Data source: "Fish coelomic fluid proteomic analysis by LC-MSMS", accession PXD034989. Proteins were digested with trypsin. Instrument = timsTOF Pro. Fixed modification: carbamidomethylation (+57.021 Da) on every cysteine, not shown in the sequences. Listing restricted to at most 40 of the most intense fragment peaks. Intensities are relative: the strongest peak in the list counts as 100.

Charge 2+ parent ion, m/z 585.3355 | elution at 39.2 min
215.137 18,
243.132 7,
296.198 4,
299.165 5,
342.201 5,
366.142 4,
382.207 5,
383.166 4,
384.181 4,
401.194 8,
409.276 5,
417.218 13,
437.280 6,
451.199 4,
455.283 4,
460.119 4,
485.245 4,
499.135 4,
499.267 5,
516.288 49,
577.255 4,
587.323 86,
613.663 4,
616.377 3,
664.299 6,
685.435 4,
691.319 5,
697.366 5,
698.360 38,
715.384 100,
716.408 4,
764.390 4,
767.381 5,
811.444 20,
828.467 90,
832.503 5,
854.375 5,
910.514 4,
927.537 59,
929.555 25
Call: EIVLQAVQNR
Match probability: 99%
Alternatives: n/a
Modifications: none
Error: +0.0 ppm
Explained intensity: 79%
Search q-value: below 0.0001
Precursor neutral mass: 1168.656 Da
Order not shown by the fragments: E1-I2, Q8-R10
Peak assignments: 417.218 is y3; 516.288 is y4; 587.323 is y5; 715.384 is y6; 828.467 is y7; 927.537 is y8; 243.132 is b2; 342.201 is b3; 455.283 is b4; 499.267 is y4-NH3; 698.360 is y6-NH3; 811.444 is y7-NH3; 910.514 is y8-NH3; 437.280 is b4-H2O; 215.137 is a2